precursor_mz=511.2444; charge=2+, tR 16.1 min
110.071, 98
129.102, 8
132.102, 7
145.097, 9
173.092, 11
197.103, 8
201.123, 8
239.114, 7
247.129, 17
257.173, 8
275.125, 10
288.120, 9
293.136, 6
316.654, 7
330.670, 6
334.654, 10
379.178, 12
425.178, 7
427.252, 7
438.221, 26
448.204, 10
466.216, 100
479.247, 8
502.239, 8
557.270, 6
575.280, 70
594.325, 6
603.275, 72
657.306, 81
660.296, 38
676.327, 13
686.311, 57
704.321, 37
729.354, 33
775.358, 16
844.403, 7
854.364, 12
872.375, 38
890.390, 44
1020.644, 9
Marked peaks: 110.071 is imm(H), 132.102 is y1, 145.097 is TA-CO internal, 173.092 is TA internal, 197.103 is b2-NH3, 239.114 is HT internal, 247.129 is y2, 275.125 is HH internal, 288.120 is TAD internal, 293.136 is b5-H2O(2+), 379.178 is b7-H2O(2+), 425.178 is HTAD internal, 438.221 is a4, 448.204 is b4-H2O, 466.216 is b4, 502.239 is prec-H2O(2+), 575.280 is a5, 603.275 is b5, 676.327 is a6, 686.311 is b6-H2O, 704.321 is b6, 775.358 is b7, 872.375 is b8-H2O, 890.390 is b8
Candidate: GRDHHTADL - 99%
Modified residues: none; Error: +0.5 ppm; Intensity explained: 73%; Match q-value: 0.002; Residues whose order the peaks leave open: G1-H4

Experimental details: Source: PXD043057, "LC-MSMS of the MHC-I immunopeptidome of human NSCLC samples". The sample analysed here came from Homo sapiens. The sample: material: lung tumor tissue; clinical group: non-small cell lung carcinoma; extract: MHC class I immunoprecipitation (W6/32), eluted peptides. The peptides were analyzed without enzymatic digestion. Note that the instrument was orbitrap.